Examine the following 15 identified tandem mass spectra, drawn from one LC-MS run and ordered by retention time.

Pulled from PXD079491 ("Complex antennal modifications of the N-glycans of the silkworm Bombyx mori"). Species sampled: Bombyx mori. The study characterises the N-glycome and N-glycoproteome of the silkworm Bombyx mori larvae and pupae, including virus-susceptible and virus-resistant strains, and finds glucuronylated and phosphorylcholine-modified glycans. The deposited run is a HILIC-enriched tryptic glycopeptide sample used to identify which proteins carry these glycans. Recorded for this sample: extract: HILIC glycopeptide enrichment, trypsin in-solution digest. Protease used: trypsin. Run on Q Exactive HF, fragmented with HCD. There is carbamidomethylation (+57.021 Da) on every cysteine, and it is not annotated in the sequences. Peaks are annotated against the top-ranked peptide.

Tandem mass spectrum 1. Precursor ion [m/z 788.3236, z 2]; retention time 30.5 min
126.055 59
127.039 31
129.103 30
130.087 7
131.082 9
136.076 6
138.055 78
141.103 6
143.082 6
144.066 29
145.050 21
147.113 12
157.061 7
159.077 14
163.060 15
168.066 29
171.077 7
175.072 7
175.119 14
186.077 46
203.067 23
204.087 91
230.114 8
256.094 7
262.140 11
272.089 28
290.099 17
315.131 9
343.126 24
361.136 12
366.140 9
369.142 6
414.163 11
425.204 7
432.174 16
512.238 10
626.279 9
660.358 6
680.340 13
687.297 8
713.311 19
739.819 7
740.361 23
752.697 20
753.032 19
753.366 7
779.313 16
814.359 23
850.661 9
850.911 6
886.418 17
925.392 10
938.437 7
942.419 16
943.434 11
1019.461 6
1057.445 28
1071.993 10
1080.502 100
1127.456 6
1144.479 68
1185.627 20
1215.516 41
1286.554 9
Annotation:
- 129.103: y(1)-H2O
- 130.087: y(1)-NH3
- 136.076: immonium Y
- 147.113: y(1)
- 175.072: a(2)
- 203.067: b(2)
- 230.114: internal SAA
- 262.140: y(2)
- 272.089: b(3)-H2O
- 290.099: b(3)
- 343.126: b(4)-H2O
- 361.136: b(4)
- 414.163: b(5)-H2O
- 425.204: y(3)
- 432.174: b(5)
- 512.238: y(4)
- 626.279: y(5)
- 687.297: y(13)++
- 713.311: y(6)
- 779.313: prec-H2O++
- 814.359: y(7)
- 925.392: y(8)-NH3
- 942.419: y(8)
- 1057.445: y(9)
- 1127.456: y(10)-NH3
- 1144.479: y(10)
- 1215.516: y(11)
- 1286.554: y(12)
Sequence: SDSAASDQTSNSYDK, probability 0.99
Modified residues: none
Precursor error: -0.4 ppm
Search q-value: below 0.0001
Order not fixed by the main ion series: S1-D2

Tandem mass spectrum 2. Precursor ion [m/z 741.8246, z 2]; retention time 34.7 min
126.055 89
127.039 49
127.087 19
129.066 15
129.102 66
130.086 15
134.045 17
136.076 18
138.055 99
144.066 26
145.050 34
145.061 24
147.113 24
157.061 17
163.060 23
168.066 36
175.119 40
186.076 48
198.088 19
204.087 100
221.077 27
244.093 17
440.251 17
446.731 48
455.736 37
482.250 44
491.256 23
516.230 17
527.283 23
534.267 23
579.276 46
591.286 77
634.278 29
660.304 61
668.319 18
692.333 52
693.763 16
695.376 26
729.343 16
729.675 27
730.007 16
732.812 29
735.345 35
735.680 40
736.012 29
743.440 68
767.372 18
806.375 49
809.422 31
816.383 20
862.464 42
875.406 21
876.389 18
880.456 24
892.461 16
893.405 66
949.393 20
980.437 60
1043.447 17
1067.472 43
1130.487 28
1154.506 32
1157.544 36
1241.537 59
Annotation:
- 129.102: y(1)-H2O
- 130.086: y(1)-NH3
- 147.113: y(1)
- 198.088: b(2)-H2O
- 634.278: y(11)++
- 732.812: prec-H2O++
- 1043.447: y(9)
- 1130.487: y(10)
Sequence: TNHSSFSESTEEK, probability 0.90
Modified residues: none
Precursor error: +5.1 ppm
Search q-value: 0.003
Order not fixed by the main ion series: T1-N2, S5-E12
Further peaks fit a co-eluting peptide: VPTAASPANTASSSSSNTGSGGGTR, charge 3, m/z 741.35; its peaks: y(1) 175.119, b(5) 440.251, b(6) 527.283, y(6) 534.267, y(7) 591.286, y(8) 692.333, b(8) 695.376, y(9) 806.375, y(10) 893.405, y(11) 980.437, y(12) 1067.472, y(13) 1154.506, y(14) 1241.537

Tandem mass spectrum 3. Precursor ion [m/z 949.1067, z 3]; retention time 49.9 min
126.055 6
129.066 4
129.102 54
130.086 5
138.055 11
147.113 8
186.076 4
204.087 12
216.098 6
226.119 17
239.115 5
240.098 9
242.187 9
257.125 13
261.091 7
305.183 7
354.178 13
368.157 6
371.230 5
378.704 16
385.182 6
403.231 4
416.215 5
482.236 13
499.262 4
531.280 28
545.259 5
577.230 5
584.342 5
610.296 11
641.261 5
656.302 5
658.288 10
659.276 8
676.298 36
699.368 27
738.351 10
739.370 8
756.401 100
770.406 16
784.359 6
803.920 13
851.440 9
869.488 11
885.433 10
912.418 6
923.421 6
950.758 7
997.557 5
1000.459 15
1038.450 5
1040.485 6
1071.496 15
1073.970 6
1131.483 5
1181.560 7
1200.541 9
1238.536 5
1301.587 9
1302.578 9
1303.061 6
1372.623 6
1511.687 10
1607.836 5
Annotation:
- 129.102: y(1)-H2O
- 130.086: y(1)-NH3
- 147.113: y(1)
- 242.187: b(2)
- 305.183: y(3)
- 371.230: b(3)
- 416.215: y(4)-H2O
- 531.280: y(5)
- 584.342: b(5)
- 699.368: y(7)
- 770.406: b(7)
- 885.433: b(8)
- 923.421: b(17)++
- 1000.459: b(9)
- 1038.450: b(19)++
- 1071.496: y(11)
- 1073.970: b(20)++
- 1131.483: y(22)++
- 1200.541: y(12)
- 1301.587: y(13)
- 1372.623: y(14)
Sequence: LKENVEGDDSKEEATEADDAPAPESAK, probability 0.99
Modified residues: none
Precursor error: +6.9 ppm
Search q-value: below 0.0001
Order not fixed by the main ion series: L1-K2, N4-V5, E6-G7, S10-E13, P21-A22, P23-E24, S25-A26
Further peaks fit a co-eluting peptide: METTNVPQSTNQQQQSQQQPQQQQQIPQQQQK, charge 4, m/z 948.96; its peaks: b(2) 261.091, y(3) 403.231, b(5) 577.230, b(6) 676.298, y(6) 756.401, y(7) 869.488

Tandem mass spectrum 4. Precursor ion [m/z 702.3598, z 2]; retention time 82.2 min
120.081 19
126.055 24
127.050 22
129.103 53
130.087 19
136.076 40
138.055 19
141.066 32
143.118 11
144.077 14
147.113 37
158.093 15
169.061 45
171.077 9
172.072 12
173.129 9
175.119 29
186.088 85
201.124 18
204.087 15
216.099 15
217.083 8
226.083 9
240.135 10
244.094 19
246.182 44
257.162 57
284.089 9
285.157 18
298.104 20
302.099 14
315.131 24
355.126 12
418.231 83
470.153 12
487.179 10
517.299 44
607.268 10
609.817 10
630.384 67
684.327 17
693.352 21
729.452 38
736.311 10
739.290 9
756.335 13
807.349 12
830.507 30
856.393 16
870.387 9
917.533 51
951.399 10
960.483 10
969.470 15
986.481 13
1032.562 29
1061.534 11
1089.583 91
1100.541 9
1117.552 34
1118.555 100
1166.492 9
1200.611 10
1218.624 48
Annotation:
- 129.103: y(1)-H2O
- 130.087: y(1)-NH3
- 147.113: y(1)
- 158.093: a(2)
- 169.061: b(2)-NH3
- 173.129: internal TV-CO
- 186.088: b(2)
- 201.124: internal TV
- 216.099: internal NE-CO
- 226.083: internal NE-H2O
- 244.094: internal NE
- 246.182: y(2)
- 284.089: internal EGD-H2O
- 298.104: b(3)-NH3
- 302.099: internal EGD
- 315.131: b(3)
- 355.126: b(4)-NH3
- 418.231: y(4)
- 470.153: b(5)-NH3
- 487.179: b(5)
- 517.299: y(5)
- 609.817: y(12)++
- 630.384: y(6)
- 693.352: prec-H2O++
- 729.452: y(7)
- 830.507: y(8)
- 870.387: b(9)-NH3
- 917.533: y(9)
- 986.481: b(10)
- 1032.562: y(10)
- 1089.583: y(11)
- 1200.611: y(12)-H2O
- 1218.624: y(12)
Sequence: ANEGDSTVLVGDVK, probability 0.99
Modified residues: none
Precursor error: +7.9 ppm
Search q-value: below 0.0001
Order not fixed by the main ion series: A1-N2, G11-D12
Further peaks fit a co-eluting peptide: RHTSTESGLSEADSALTNGSAEDSTER, charge 4, m/z 702.82; its peaks: y(1) 175.119, y(5) 607.268, y(6) 736.311, y(7) 807.349, b(8) 856.393, y(9) 951.399, y(11) 1166.492

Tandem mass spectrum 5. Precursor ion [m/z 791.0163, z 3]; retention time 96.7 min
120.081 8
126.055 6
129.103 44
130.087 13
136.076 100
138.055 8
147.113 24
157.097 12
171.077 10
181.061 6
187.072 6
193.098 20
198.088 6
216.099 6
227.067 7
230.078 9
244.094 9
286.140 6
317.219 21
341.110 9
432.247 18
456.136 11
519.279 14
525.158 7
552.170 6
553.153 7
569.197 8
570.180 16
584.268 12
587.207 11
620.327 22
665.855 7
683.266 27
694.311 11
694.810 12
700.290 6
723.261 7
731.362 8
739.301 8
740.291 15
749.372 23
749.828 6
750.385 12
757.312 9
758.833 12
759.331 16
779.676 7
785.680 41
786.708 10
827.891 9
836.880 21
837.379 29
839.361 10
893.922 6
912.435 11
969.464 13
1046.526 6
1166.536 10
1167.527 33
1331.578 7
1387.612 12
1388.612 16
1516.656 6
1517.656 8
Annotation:
- 129.103: y(1)-H2O
- 130.087: y(1)-NH3
- 136.076: immonium Y
- 147.113: y(1)
- 227.067: b(2)
- 286.140: internal GVE
- 317.219: y(3)
- 341.110: b(3)
- 456.136: b(4)
- 552.170: b(5)-H2O
- 553.153: b(5)-NH3
- 570.180: b(5)
- 683.266: b(6)
- 723.261: b(7)-NH3
- 731.362: y(7)-NH3
- 740.291: b(7)
- 839.361: b(8)
- 1166.536: y(11)-NH3
Sequence: [-17.0265]-QDNDNIGVEGYNTGYETSNGIK, probability 0.90
Modified residues: cyclisation to pyroglutamate on the N-terminus
Precursor error: +1.0 ppm
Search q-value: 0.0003
Order not fixed by the main ion series: Q1-D2, E9-N19, G20-I21

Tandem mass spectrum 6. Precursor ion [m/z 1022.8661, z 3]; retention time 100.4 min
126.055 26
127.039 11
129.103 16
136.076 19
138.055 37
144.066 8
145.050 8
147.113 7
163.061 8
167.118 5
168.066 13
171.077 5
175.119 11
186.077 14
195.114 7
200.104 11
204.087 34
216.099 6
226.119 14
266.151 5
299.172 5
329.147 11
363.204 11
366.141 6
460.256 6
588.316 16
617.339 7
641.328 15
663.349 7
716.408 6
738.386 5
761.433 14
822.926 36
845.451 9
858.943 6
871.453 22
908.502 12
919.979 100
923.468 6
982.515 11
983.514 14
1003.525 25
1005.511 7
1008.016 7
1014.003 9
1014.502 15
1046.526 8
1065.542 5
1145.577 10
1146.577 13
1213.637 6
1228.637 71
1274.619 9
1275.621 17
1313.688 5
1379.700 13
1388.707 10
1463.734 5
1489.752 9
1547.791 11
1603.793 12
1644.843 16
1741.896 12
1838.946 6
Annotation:
- 167.118: internal PP-CO
- 175.119: y(1)
- 195.114: internal PP
- 216.099: internal ASG
- 226.119: internal PQ
- 266.151: internal PPA
- 363.204: internal PPPA
- 460.256: internal PPPAP
- 588.316: internal PPPAPQ
- 641.328: b(7)
- 663.349: b(14)++
- 738.386: b(8)
- 761.433: y(7)
- 822.926: y(16)++
- 871.453: y(17)++
- 908.502: y(8)
- 919.979: y(18)++
- 1003.525: b(11)
- 1005.511: y(9)-H2O
- 1213.637: y(24)++
- 1228.637: b(13)
- 1379.700: y(13)
- 1547.791: y(15)
- 1644.843: y(16)
- 1741.896: y(17)
- 1838.946: y(18)
Sequence: KASGAPEPPPAPQPPPPAPTASDFPPPPTPR, probability 0.90
Modified residues: none
Precursor error: +5.0 ppm
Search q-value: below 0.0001
Order not fixed by the main ion series: K1-E7, P9-A11, P12-Q13, P17-A18, P19-D23, P25-P30

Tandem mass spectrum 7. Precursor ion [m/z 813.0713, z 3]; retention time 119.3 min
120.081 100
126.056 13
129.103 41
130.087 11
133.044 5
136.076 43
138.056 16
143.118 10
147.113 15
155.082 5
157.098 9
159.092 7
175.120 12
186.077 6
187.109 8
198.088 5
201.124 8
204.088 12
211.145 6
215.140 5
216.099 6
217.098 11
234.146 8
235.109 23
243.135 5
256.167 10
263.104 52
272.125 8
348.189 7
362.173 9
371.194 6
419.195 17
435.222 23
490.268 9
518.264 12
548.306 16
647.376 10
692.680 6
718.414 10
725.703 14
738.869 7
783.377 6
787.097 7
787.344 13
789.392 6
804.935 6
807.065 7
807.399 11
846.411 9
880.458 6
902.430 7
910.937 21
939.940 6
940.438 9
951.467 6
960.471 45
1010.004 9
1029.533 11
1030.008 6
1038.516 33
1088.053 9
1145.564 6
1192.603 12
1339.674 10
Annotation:
- 120.081: immonium F
- 129.103: y(1)-H2O
- 130.087: y(1)-NH3
- 136.076: immonium Y
- 147.113: y(1)
- 157.098: internal VG
- 198.088: internal NT-H2O
- 201.124: internal IS
- 216.099: internal NT
- 234.146: y(2)
- 235.109: a(2)
- 256.167: internal VGV
- 263.104: b(2)
- 272.125: internal DVG
- 348.189: y(3)
- 362.173: b(3)
- 371.194: internal DVGV
- 419.195: b(4)
- 435.222: y(4)
- 490.268: a(5)
- 518.264: b(5)
- 548.306: y(5)
- 647.376: y(6)
- 692.680: y(19)+++
- 718.414: y(7)
- 725.703: y(20)+++
- 738.869: y(13)++
- 789.392: y(14)++
- 807.065: prec-H2O+++
- 807.399: prec-NH3+++
- 846.411: y(15)++
- 902.430: y(16)-NH3++
- 910.937: y(16)++
- 951.467: y(17)-H2O++
- 960.471: y(17)++
- 1010.004: y(18)++
- 1029.533: y(10)
- 1030.008: y(19)-NH3++
- 1038.516: y(19)++
- 1088.053: y(20)++
- 1145.564: y(21)++
- 1192.603: y(11)
- 1339.674: y(12)
Sequence: FDVGVVENTHFYSSHAVISNSK, probability 0.99
Modified residues: none
Precursor error: +8.6 ppm
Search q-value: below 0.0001
Order not fixed by the main ion series: S13-H15

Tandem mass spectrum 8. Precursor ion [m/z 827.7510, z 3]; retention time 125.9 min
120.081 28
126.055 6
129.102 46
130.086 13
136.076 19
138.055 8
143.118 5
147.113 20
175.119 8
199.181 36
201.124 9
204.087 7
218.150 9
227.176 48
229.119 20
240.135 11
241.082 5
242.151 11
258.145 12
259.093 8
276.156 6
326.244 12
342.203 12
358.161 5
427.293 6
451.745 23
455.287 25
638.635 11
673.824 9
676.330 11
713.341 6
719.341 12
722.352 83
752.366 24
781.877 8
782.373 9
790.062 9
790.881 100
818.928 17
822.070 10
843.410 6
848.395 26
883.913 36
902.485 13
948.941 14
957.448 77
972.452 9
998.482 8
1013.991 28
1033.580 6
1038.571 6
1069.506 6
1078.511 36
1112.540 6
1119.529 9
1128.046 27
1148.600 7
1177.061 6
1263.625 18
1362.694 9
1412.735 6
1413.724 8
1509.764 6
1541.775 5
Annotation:
- 120.081: immonium F
- 129.102: y(1)-H2O
- 130.086: y(1)-NH3
- 136.076: immonium Y
- 147.113: y(1)
- 240.135: b(2)-H2O
- 258.145: b(2)
- 276.156: y(2)
- 342.203: internal VLE
- 358.161: internal EEV
- 822.070: prec-NH3+++
- 843.410: b(7)
- 948.941: b(15)++
- 972.452: b(8)
- 998.482: y(16)++
- 1033.580: y(8)
- 1112.540: y(18)++
- 1119.529: b(9)
- 1148.600: y(9)
- 1177.061: y(19)++
- 1263.625: y(10)
- 1362.694: y(11)
- 1509.764: y(12)
Sequence: KEEVVEEEFVDDYERPVLEK, probability 0.99
Modified residues: none
Precursor error: +14.2 ppm
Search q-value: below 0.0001
Order not fixed by the main ion series: E3-V4, V5-E7, Y13-R15, P16-L18

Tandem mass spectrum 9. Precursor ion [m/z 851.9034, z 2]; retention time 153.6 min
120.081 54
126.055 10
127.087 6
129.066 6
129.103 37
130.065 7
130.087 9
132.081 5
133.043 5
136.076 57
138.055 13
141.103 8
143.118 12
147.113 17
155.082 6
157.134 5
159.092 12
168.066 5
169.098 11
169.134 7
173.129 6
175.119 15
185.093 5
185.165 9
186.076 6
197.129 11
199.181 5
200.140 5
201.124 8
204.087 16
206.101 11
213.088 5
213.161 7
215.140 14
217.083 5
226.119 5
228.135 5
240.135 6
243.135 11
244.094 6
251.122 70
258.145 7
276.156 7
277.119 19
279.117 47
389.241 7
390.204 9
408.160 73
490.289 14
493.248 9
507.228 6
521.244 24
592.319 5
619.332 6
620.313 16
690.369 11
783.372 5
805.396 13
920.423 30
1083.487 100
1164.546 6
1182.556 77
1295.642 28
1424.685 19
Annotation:
- 120.081: immonium F
- 129.103: y(1)-H2O
- 130.087: y(1)-NH3
- 136.076: immonium Y
- 147.113: y(1)
- 185.165: internal IV-CO
- 197.129: internal TL-H2O
- 213.161: internal IV
- 215.140: internal TL
- 243.135: internal EI
- 251.122: a(2)
- 258.145: y(2)-H2O
- 276.156: y(2)
- 277.119: internal FE
- 279.117: b(2)
- 389.241: y(3)
- 390.204: internal FEI
- 408.160: b(3)
- 490.289: y(4)
- 493.248: a(4)
- 521.244: b(4)
- 592.319: a(5)
- 619.332: y(5)
- 620.313: b(5)
- 690.369: y(6)
- 783.372: b(6)
- 805.396: y(7)
- 920.423: y(8)
- 1083.487: y(9)
- 1164.546: y(10)-H2O
- 1182.556: y(10)
- 1295.642: y(11)
- 1424.685: y(12)
Sequence: MFEIVYDDAETLEK, probability 0.99
Modified residues: none
Precursor error: +6.7 ppm
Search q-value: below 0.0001
Order not fixed by the main ion series: M1-F2

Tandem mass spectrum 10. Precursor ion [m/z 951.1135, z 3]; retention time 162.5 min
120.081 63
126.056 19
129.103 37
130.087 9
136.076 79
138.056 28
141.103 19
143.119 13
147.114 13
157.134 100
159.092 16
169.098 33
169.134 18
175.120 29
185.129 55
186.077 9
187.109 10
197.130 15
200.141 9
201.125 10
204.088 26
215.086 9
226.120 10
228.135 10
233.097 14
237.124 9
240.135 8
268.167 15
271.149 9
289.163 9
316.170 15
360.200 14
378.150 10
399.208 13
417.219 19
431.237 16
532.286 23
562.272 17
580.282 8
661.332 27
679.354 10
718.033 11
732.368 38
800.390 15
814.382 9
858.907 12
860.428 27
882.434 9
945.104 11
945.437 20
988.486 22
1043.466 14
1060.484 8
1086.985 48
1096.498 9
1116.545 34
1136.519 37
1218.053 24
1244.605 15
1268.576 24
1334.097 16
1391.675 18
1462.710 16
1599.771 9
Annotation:
- 120.081: immonium F
- 136.076: immonium Y
- 157.134: a(2)
- 169.098: internal VS-H2O
- 175.120: y(1)
- 185.129: b(2)
- 187.109: internal VS
- 215.086: internal MT-H2O
- 233.097: internal MT
- 289.163: y(2)
- 316.170: b(3)
- 360.200: y(3)
- 399.208: b(4)-H2O
- 417.219: b(4)
- 431.237: y(4)
- 532.286: y(5)
- 562.272: b(5)-H2O
- 580.282: b(5)
- 661.332: y(6)
- 679.354: b(6)
- 732.368: y(7)
- 800.390: y(15)++
- 860.428: y(8)
- 945.104: prec-H2O+++
- 945.437: prec-NH3+++
- 988.486: y(9)
- 1043.466: y(18)++
- 1060.484: b(18)++
- 1086.985: y(19)++
- 1116.545: y(11)
- 1136.519: y(20)++
- 1218.053: y(21)++
- 1244.605: y(12)
- 1268.576: y(22)++
- 1334.097: y(23)++
- 1391.675: y(13)
- 1462.710: y(14)
- 1599.771: y(15)
Sequence: AIMTYVSCYYHAFQGAQQAETAANR, probability 0.99
Modified residues: only the fixed ones
Precursor error: +11.7 ppm
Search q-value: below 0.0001
Order not fixed by the main ion series: A1-I2, C8-Y10, G15-A16

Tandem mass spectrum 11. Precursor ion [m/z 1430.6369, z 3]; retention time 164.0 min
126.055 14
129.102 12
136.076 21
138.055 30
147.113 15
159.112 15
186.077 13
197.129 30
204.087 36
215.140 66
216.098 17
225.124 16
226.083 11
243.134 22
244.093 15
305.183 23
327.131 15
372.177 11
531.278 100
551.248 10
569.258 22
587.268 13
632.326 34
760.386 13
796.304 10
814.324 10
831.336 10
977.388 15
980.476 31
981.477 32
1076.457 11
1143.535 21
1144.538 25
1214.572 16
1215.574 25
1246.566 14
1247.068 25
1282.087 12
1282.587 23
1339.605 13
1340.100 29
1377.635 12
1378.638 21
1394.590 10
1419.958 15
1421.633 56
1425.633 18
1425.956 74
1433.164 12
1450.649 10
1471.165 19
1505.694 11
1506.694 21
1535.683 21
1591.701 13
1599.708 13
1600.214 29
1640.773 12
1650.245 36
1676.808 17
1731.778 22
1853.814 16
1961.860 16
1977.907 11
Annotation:
- 129.102: y(1)-H2O
- 136.076: immonium Y
- 147.113: y(1)
- 215.140: a(2)
- 225.124: b(2)-H2O
- 243.134: b(2)
- 305.183: y(3)
- 372.177: b(3)
- 531.278: y(5)
- 569.258: b(5)-H2O
- 587.268: b(5)
- 632.326: y(6)
- 760.386: y(7)
- 831.336: b(7)
- 980.476: y(9)
- 981.477: y(9) 13C
- 1143.535: y(10)
- 1144.538: y(10) 13C
- 1214.572: y(11)
- 1377.635: y(12)
- 1505.694: y(14)
Sequence: EIENTEDYVEEVYDASQYHGQDGLGAYAYGYQTPESAK, probability 0.90
Modified residues: none
Precursor error: +8.8 ppm
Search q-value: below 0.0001
Order not fixed by the main ion series: E1-I2, N4-T5, E6-D7, Y8-L24, G25-A26, G30-Y31, P34-E35, S36-A37

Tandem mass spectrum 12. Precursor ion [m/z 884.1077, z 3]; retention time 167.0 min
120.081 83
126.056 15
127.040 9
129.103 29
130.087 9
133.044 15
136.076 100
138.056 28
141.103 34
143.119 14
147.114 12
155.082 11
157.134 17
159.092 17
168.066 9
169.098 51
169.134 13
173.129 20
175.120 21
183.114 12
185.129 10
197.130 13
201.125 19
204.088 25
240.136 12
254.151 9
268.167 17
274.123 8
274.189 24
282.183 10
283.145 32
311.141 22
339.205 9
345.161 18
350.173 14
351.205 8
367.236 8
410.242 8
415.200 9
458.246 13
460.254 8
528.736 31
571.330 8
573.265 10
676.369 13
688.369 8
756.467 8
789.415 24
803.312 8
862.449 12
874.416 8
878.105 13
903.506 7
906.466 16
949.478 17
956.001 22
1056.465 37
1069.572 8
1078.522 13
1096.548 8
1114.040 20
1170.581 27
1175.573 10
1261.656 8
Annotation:
- 120.081: immonium F
- 136.076: immonium Y
- 159.092: immonium W
- 175.120: y(1)
- 283.145: a(2)
- 311.141: b(2)
- 676.369: y(6)
- 862.449: y(7)
- 878.105: prec-H2O+++
- 949.478: y(8)
- 1078.522: y(19)++
- 1096.548: y(9)
- 1114.040: y(20)++
- 1170.581: y(21)++
Sequence: FYLASIRPETSDSSFSWTELGTR, probability 0.90
Modified residues: none
Precursor error: +11.4 ppm
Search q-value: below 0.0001
Order not fixed by the main ion series: F1-Y2, S5-S14, T18-T22

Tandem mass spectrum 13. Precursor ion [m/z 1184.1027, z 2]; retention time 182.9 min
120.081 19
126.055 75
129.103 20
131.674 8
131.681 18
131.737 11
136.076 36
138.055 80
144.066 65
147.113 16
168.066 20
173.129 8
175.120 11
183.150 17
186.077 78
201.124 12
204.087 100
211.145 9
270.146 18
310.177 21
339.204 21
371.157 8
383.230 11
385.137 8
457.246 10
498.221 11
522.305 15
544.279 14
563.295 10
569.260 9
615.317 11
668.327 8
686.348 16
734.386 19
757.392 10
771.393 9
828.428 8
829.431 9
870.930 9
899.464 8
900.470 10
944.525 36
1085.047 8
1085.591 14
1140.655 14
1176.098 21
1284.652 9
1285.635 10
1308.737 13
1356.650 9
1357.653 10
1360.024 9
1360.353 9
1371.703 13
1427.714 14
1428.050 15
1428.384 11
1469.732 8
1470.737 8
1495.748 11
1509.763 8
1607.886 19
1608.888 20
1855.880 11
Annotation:
- 120.081: immonium F
- 129.103: y(1)-H2O
- 136.076: immonium Y
- 147.113: y(1)
- 173.129: a(2)
- 201.124: b(2)
- 270.146: b(3)-H2O
- 310.177: y(2)
- 383.230: b(4)-H2O
- 457.246: y(3)
- 544.279: y(4)
- 615.317: y(5)
- 686.348: y(6)
- 757.392: y(7)
- 828.428: y(8)
- 899.464: y(9)
Sequence: VTSLIDSGSHSAEALAAAAASFYK, probability 0.90
Modified residues: none
Precursor error: +6.5 ppm
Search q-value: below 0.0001
Order not fixed by the main ion series: V1-T2, S3-L15

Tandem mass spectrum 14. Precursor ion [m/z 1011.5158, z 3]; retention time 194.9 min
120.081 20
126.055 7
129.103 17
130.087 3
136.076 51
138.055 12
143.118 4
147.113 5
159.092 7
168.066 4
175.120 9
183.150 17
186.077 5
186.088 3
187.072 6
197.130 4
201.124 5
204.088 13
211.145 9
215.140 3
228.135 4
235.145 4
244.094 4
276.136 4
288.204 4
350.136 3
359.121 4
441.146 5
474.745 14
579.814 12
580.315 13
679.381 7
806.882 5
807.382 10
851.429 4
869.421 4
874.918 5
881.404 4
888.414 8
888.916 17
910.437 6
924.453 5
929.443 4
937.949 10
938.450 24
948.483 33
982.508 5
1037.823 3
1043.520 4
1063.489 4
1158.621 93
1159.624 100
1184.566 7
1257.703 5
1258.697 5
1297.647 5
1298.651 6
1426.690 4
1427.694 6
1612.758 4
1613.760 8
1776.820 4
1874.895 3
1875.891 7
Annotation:
- 120.081: immonium F
- 136.076: immonium Y
- 175.120: y(1)
- 183.150: internal PL-CO
- 187.072: internal GE
- 197.130: internal VP
- 201.124: internal IS
- 211.145: internal PL
- 244.094: b(3)
- 350.136: internal GEY
- 359.121: b(4)
- 474.745: y(8)++
- 579.814: y(10)++
- 580.315: y(10)++ 13C
- 679.381: y(5)
- 806.882: b(15)++
- 807.382: b(15)++ 13C
- 851.429: y(7)
- 869.421: b(8)
- 888.414: b(16)++
- 888.916: b(16)++ 13C
- 937.949: b(17)++
- 948.483: y(8)
- 982.508: b(9)
- 1158.621: y(10)
- 1159.624: y(10) 13C
- 1184.566: b(11)
- 1297.647: b(12)
- 1298.651: b(12) 13C
- 1426.690: b(13)
- 1427.694: b(13) 13C
- 1612.758: b(15)
- 1613.760: b(15) 13C
- 1874.895: b(17)
- 1875.891: b(17) 13C
Sequence: GGEDIFLHISDIEGEYVPLPGDEVIYR, probability 0.98
Modified residues: none
Precursor error: +14.5 ppm
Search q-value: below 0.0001
Order not fixed by the main ion series: G1-E3, I5-H8, S10-D11, G14-E15, P18-L19, G21-D22, E23-Y26

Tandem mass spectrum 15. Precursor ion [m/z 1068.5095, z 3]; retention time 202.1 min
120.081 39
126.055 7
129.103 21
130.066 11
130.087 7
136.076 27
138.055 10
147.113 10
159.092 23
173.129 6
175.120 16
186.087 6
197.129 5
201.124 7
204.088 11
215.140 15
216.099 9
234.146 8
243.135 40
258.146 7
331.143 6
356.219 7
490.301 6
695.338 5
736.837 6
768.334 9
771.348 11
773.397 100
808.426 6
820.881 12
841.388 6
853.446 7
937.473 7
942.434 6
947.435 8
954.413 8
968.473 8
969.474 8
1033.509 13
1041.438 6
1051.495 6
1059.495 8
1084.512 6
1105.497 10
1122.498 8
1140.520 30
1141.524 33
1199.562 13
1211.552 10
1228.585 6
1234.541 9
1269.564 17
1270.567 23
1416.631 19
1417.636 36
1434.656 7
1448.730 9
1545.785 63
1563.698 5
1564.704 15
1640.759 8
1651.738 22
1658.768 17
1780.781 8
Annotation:
- 120.081: immonium F
- 129.103: y(1)-H2O
- 130.087: y(1)-NH3
- 147.113: y(1)
- 159.092: immonium W
- 173.129: internal SL-CO
- 186.087: internal AN
- 197.129: internal VP
- 201.124: internal SL
- 234.146: y(2)
- 258.146: internal SVA
- 736.837: b(12)++
- 768.334: b(6)
- 771.348: b(13)-H2O++
- 773.397: y(14)++
- 820.881: b(14)-H2O++
- 954.413: b(7)
- 1041.438: b(8)
- 1122.498: b(9)-H2O
- 1140.520: b(9)
- 1141.524: b(9) 13C
- 1211.552: b(10)
- 1448.730: y(13)
- 1545.785: y(14)
- 1640.759: b(14)-H2O
- 1658.768: b(14)
Sequence: WDHSLEWSVANFSVPPSGENIIEFDLSK, probability 0.90
Modified residues: none
Precursor error: -5.6 ppm
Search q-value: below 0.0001
Order not fixed by the main ion series: W1-E6, N11-F12, S13-V14, P16-L26
Further peaks fit a co-eluting peptide: IEIESFFEGDDFSETLTR, charge 2, m/z 1068.01; its peaks: y(1) 175.120, b(2) 243.135, b(3) 356.219, y(4) 490.301, y(7) 853.446, y(8) 968.473, y(11) 1269.564, y(12) 1416.631, y(13) 1563.698